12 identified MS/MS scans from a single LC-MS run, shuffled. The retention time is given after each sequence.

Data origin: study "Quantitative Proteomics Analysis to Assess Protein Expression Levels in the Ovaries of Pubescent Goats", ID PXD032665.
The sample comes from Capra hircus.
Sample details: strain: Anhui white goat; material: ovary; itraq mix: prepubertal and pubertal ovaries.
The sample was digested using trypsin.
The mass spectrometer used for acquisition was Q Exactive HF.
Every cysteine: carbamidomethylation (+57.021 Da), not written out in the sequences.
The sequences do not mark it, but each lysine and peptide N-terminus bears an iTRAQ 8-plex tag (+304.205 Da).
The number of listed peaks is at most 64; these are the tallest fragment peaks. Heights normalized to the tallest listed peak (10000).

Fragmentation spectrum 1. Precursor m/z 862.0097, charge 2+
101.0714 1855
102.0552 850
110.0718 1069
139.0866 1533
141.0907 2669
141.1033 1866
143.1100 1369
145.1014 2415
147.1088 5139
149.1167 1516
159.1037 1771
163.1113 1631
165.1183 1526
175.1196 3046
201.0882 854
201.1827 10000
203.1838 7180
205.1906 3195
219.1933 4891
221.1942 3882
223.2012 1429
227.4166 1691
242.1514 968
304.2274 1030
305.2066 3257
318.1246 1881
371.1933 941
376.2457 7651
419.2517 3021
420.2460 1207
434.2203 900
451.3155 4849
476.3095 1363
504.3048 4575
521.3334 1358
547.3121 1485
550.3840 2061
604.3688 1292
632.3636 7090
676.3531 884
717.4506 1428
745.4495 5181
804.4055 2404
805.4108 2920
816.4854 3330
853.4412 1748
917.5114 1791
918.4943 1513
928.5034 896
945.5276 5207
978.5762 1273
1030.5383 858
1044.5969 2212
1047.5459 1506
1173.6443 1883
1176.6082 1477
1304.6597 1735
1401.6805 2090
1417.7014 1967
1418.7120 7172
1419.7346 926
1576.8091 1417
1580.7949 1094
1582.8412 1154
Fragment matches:
451.3155 y1 +K
550.3840 y2 +V
978.5762 y6
376.2457 b1 +A
504.3048 b2 +Q
632.3636 b3 +Q
745.4495 b4 +L
816.4854 b5 +A
945.5276 b6 +E
1044.5969 b7 +V
1173.6443 b8 +E
928.5034 b6-NH3
476.3095 a2
604.3688 a3
717.4506 a4
101.0714 immonium Q
102.0552 immonium E
Rank 1: AQQLAEVEVK
Match probability: 0.99
Other candidates: none found
tR = 37.1 min

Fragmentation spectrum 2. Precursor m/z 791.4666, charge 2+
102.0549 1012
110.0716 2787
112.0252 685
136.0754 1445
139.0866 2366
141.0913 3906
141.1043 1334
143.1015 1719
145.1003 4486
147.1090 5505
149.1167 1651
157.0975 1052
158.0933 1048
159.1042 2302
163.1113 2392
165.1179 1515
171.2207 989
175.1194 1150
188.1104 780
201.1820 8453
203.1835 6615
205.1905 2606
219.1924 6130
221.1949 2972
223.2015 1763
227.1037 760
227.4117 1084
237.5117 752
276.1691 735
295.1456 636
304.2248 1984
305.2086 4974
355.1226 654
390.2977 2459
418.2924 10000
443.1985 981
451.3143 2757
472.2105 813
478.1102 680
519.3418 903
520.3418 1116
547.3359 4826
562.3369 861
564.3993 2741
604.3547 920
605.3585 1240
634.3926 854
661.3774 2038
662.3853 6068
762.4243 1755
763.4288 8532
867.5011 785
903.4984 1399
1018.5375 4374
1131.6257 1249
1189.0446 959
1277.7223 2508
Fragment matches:
451.3143 y1 +K
564.3993 y2 +L
418.2924 b1 +L
547.3359 b2 +E
604.3547 b3 +G
661.3774 b4 +G
903.4984 b6 +EL
1018.5375 b7 +D
1131.6257 b8 +L
390.2977 a1
519.3418 a2
102.0549 immonium E
305.2086 whole tag
Rank 1: LEGGELDLK
Match probability: 0.99
Other candidates: none found
tR = 41.2 min

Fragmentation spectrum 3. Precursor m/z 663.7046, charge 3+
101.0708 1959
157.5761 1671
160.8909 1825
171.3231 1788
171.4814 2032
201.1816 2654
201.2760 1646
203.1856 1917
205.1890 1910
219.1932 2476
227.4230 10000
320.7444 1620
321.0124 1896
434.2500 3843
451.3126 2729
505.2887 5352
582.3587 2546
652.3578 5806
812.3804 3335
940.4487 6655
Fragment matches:
451.3126 y1 +K
582.3587 y2 +M
434.2500 b1 +E
505.2887 b2 +A
652.3578 b3 +F
812.3804 b4 +C
940.4487 b5 +Q
101.0708 immonium Q
Rank 1: EAFCQLLQLMK
Match probability: 0.99
Other candidates: none found
tR = 58.1 min

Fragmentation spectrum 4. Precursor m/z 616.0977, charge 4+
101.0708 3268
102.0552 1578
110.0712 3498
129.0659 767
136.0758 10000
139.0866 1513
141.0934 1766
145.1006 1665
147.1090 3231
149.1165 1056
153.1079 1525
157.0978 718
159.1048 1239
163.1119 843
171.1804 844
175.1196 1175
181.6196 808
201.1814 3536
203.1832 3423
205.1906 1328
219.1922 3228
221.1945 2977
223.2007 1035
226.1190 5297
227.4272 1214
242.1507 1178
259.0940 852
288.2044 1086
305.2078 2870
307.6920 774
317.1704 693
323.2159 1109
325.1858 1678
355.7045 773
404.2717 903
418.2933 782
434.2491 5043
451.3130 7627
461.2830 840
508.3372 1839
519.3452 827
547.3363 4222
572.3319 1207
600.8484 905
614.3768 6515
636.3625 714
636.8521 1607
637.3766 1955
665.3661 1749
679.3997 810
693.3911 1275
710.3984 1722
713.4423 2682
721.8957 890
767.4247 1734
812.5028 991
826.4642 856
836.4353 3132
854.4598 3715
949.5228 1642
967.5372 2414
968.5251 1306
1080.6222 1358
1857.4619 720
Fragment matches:
451.3130 y1 +K
614.3768 y2 +Y
307.6920 y2^2+
713.4423 y3 +V
812.5028 y4 +V
434.2491 b1 +E
547.3363 b2 +L
710.3984 b3 +Y
767.4247 b4 +G
854.4598 b5 +S
967.5372 b6 +I
1080.6222 b7 +L
836.4353 b5-H2O
949.5228 b6-H2O
519.3452 a2
226.1190 internal-PQ
242.1507 internal-LQ
325.1858 internal-PQV
101.0708 immonium Q
102.0552 immonium E
136.0758 immonium Y
305.2078 whole tag
Rank 1: ELYGSILQESPQVVYK
Match probability: 0.99
Other candidates: none found
tR = 50.8 min

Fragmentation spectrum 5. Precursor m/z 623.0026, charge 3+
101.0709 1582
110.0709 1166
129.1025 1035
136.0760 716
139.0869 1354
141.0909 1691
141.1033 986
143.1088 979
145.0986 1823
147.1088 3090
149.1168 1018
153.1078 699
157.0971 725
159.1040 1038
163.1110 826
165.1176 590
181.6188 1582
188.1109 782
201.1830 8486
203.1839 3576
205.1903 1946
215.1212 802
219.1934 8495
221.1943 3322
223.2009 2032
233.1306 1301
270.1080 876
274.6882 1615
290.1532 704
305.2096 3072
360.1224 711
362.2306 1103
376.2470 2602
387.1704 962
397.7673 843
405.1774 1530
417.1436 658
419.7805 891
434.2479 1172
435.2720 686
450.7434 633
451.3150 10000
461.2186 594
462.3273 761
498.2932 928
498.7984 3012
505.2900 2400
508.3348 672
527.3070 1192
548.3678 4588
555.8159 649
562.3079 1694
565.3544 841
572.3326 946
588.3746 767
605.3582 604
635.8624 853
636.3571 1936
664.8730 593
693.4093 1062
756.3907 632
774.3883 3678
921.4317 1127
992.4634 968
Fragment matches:
451.3150 y1 +K
548.3678 y2 +P
274.6882 y2^2+
376.2470 b1 +A
505.2900 b2 +E
562.3079 b3 +G
774.3883 b5 +PD
921.4317 b6 +M[Oxidation]
992.4634 b7 +A
270.1080 internal-GPD
360.1224 internal-PDM[Oxidation]
417.1436 internal-GPDM[Oxidation]
305.2096 whole tag
Rank 1: AEGPDM[Oxidation]AVDLPK
Match probability: 0.99
Other candidates: none found
tR = 35.4 min

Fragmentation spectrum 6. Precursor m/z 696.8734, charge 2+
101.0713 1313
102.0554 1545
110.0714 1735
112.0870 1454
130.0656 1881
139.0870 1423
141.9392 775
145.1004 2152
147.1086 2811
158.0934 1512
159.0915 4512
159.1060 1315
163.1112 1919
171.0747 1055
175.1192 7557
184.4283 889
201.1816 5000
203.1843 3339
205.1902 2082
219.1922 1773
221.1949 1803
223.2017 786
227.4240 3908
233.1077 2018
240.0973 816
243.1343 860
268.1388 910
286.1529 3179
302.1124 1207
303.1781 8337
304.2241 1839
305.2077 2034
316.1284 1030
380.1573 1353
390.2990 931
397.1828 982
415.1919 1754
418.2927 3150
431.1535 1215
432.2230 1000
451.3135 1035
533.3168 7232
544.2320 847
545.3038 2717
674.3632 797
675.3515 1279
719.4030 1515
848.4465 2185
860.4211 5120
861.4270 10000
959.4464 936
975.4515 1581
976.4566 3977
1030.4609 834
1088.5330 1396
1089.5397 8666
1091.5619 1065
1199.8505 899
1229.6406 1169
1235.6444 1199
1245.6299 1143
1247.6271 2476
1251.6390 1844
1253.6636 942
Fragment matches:
175.1192 y1 +R
303.1781 y2 +Q
432.2230 y3 +E
545.3038 y4 +L
860.4211 y6 +WE
975.4515 y7 +D
418.2927 b1 +L
533.3168 b2 +D
719.4030 b3 +W
848.4465 b4 +E
158.0934 y1-NH3
286.1529 y2-NH3
415.1919 y3-NH3
390.2990 a1
431.1535 internal-DWE
101.0713 immonium Q
102.0554 immonium E
112.0870 immonium R-NH3
159.0915 immonium W
Rank 1: LDWELEQR
Match probability: 0.99
Other candidates: none found
tR = 42.5 min

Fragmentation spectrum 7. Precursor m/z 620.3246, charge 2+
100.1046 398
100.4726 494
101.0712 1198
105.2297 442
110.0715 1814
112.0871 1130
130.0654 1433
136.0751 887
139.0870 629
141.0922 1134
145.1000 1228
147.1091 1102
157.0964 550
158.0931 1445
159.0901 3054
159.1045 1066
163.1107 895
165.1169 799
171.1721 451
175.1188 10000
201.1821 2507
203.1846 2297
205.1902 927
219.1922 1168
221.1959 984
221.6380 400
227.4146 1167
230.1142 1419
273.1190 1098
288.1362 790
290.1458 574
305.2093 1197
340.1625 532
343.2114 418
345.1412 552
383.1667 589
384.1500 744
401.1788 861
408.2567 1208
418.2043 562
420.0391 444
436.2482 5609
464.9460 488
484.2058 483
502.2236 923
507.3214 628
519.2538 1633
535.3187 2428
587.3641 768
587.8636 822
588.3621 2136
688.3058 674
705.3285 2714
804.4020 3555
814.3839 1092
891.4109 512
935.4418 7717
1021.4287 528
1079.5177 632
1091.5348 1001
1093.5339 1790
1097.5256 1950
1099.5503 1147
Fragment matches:
175.1188 y1 +R
290.1458 y2 +D
418.2043 y3 +Q
519.2538 y4 +T
705.3285 y5 +W
804.4020 y6 +V
436.2482 b1 +M
535.3187 b2 +V
158.0931 y1-NH3
273.1190 y2-NH3
401.1788 y3-NH3
502.2236 y4-NH3
688.3058 y5-NH3
408.2567 a1
507.3214 a2
230.1142 internal-TQ
288.1362 internal-WT
345.1412 internal-TQD
101.0712 immonium Q
112.0871 immonium R-NH3
159.0901 immonium W
Rank 1: MVWTQDR
Match probability: 0.99
Other candidates: none found
tR = 35.1 min

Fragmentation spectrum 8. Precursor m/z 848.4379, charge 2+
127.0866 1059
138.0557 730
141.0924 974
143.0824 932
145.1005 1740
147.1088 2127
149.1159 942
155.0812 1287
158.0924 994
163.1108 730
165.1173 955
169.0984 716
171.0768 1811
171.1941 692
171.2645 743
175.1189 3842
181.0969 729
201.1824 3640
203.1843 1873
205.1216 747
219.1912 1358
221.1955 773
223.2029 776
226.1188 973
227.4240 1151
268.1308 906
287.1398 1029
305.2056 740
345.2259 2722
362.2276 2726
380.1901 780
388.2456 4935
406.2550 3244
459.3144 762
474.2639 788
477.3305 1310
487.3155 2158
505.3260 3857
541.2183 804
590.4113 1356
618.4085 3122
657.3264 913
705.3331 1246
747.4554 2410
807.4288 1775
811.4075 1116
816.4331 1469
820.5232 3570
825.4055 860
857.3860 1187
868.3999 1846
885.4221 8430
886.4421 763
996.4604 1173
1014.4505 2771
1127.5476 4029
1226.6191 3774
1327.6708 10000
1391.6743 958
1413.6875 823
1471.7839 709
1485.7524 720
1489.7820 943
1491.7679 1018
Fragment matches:
175.1189 y1 +R
345.2259 y3 +GL
474.2639 y4 +E
705.3331 y6 +AC
406.2550 b1 +T
505.3260 b2 +V
618.4085 b3 +I
747.4554 b4 +E
158.0924 y1-NH3
885.4221 y8-CH4SO
1127.5476 y10-CH4SO
1226.6191 y11-CH4SO
487.3155 b2-H2O
477.3305 a2
590.4113 a3
816.4331 prec-CH4SO^2+
Rank 1: TVIEPM[Oxidation]ACEGLR
Match probability: 0.99
Other candidates: none found
tR = 35.4 min

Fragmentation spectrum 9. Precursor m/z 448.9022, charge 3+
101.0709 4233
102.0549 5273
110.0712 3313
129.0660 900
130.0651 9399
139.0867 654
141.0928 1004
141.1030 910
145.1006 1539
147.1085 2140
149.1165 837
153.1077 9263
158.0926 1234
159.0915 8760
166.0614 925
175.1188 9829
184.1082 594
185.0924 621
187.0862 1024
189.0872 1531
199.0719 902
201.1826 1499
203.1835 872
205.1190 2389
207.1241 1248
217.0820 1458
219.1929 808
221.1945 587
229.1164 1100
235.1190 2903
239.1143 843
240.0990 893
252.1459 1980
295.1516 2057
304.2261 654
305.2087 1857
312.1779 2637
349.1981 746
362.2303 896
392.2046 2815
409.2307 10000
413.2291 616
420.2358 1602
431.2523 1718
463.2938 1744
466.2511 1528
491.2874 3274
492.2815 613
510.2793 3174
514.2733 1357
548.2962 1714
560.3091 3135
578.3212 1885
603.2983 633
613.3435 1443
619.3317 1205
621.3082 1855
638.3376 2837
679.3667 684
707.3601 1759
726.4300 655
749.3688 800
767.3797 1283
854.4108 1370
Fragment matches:
175.1188 y1 +R
312.1779 y2 +H
409.2307 y3 +P
205.1190 y3^2+
510.2793 y4 +T
638.3376 y5 +Q
767.3797 y6 +E
854.4108 y7 +S
491.2874 b1 +W
578.3212 b2 +S
707.3601 b3 +E
158.0926 y1-NH3
295.1516 y2-NH3
392.2046 y3-NH3
621.3082 y5-NH3
749.3688 y6-H2O
560.3091 b2-H2O
463.2938 a1
679.3667 a3
189.0872 internal-SE-CO
199.0719 internal-SE-H2O
207.1241 internal-PH-CO
217.0820 internal-SE
235.1190 internal-PH
101.0709 immonium Q
102.0549 immonium E
110.0712 immonium H
159.0915 immonium W
Rank 1: WSEQTPHR
Match probability: 0.99
Other candidates: none found
tR = 22.2 min

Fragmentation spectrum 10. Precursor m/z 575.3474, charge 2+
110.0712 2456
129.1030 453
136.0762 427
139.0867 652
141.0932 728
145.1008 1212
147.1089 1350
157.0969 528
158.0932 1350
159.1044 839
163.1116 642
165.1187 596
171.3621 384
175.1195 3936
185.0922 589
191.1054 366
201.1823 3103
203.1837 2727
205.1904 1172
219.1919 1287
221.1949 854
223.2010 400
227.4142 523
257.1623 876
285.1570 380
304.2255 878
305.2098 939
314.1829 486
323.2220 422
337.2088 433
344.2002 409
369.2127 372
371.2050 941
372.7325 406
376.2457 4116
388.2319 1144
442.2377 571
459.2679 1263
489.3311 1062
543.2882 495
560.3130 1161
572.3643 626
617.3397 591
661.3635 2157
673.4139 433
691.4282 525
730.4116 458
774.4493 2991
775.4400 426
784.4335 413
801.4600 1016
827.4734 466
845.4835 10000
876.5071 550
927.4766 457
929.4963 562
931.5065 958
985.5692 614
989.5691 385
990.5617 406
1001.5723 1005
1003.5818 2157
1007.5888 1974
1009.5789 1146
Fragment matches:
175.1195 y1 +R
388.2319 y4 +GGV
459.2679 y5 +A
560.3130 y6 +T
661.3635 y7 +T
774.4493 y8 +L
376.2457 b1 +A
489.3311 b2 +L
691.4282 b4 +TT
876.5071 b7 +AGG
158.0932 y1-NH3
257.1623 y2-NH3
314.1829 y3-NH3
371.2050 y4-NH3
442.2377 y5-NH3
543.2882 y6-NH3
572.3643 b3-H2O
673.4139 b4-H2O
285.1570 internal-AGGV
305.2098 whole tag
Rank 1: ALTTAGGVR
Match probability: 0.99
Other candidates: none found
tR = 28.2 min

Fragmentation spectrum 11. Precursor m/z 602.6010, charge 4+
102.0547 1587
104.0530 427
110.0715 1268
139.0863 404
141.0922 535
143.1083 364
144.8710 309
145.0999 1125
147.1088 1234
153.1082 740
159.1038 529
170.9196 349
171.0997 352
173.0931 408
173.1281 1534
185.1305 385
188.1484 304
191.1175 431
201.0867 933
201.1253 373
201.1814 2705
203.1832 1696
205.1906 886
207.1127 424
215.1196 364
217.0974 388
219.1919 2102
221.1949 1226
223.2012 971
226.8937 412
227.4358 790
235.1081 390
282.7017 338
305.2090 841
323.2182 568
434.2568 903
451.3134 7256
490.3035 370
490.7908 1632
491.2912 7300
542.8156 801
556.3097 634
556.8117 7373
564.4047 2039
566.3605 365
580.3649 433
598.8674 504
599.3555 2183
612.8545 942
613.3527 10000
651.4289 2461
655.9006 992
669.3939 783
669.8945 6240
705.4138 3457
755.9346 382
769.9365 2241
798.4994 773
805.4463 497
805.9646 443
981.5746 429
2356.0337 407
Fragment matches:
451.3134 y1 +K
564.4047 y2 +L
282.7017 y2^2+
651.4289 y3 +S
798.4994 y4 +F
434.2568 b1 +E
981.5746 b3 +KD
491.2912 b3^2+
556.8117 b4^2+ +M
613.3527 b5^2+ +L
669.8945 b6^2+ +L
705.4138 b7^2+ +A
769.9365 b8^2+ +E
805.4463 b9^2+ +A
490.7908 y6-H2O^2+
201.0867 internal-AE
207.1127 internal-FS-CO
217.0974 internal-FS-H2O
235.1081 internal-FS
102.0547 immonium E
104.0530 immonium M
305.2090 whole tag
Rank 1: EKDMLLAEAFSLK
Match probability: 0.99
Other candidates: none found
tR = 54.0 min

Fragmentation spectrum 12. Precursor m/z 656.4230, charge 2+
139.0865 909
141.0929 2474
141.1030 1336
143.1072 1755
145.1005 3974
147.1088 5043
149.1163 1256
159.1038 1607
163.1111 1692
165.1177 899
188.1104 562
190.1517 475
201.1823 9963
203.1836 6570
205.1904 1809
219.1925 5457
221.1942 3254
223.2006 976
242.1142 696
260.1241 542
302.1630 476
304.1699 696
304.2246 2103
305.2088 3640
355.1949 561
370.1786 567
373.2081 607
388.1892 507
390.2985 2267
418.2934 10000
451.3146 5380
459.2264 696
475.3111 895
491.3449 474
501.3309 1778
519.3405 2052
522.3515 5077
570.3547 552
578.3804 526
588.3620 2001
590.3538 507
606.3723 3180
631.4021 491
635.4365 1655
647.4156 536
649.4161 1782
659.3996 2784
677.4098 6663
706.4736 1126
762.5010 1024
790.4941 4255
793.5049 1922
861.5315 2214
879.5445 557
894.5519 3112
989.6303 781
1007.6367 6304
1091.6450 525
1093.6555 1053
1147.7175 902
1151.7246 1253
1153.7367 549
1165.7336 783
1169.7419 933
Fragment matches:
451.3146 y1 +K
522.3515 y2 +A
635.4365 y3 +I
706.4736 y4 +A
793.5049 y5 +S
894.5519 y6 +T
418.2934 b1 +L
519.3405 b2 +T
606.3723 b3 +S
677.4098 b4 +A
790.4941 b5 +I
861.5315 b6 +A
501.3309 b2-H2O
588.3620 b3-H2O
659.3996 b4-H2O
390.2985 a1
491.3449 a2
578.3804 a3
649.4161 a4
762.5010 a5
647.4156 prec-H2O^2+
242.1142 internal-TSA-H2O
260.1241 internal-TSA
373.2081 internal-TSAI
305.2088 whole tag
Rank 1: LTSAIAK
Match probability: 0.99
Other candidates: none found
tR = 35.3 min